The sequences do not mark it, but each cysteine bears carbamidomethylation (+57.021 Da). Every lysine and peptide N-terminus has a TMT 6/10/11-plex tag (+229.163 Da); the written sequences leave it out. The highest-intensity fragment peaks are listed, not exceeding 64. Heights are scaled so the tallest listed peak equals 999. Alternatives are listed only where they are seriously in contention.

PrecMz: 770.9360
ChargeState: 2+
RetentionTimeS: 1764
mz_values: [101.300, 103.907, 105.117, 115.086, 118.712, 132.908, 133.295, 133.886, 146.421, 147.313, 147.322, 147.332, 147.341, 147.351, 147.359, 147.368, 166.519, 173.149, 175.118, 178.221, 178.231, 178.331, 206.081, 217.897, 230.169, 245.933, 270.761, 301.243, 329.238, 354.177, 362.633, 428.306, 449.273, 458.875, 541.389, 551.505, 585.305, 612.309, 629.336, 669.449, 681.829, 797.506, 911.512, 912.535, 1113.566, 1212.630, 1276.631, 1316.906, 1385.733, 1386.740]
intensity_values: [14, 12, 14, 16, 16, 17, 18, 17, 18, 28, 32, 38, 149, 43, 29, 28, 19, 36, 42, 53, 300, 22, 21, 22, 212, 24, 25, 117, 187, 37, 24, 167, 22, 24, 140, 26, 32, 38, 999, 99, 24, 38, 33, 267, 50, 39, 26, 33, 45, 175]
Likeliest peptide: VVLQQDPQQTR - high, 99%
Formula: C63[13C]4H114N19[15N]O21 | Calculated mass: 1539.8572 Da | Mass error: +0.2 ppm | Cleavages seen: 7 of 10 | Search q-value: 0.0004 | Neutral mass: 1539.857 Da | Residues whose order the peaks leave open: P7-T10
Fragment annotation:
m/z 175.118: y1
m/z 230.169: whole tag
m/z 301.243: a1
m/z 329.238: b1
m/z 354.177: int PQQ
m/z 428.306: b2
m/z 541.389: b3
m/z 612.309: y5-NH3
m/z 629.336: y5
m/z 669.449: b4
m/z 797.506: b5
m/z 912.535: b6
m/z 1113.566: y9
m/z 1212.630: y10

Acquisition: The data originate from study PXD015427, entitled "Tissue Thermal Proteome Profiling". Organism of origin: Rattus norvegicus. Enzyme: trypsin. Spectra were acquired by HCD fragmentation; the instrument was Q Exactive.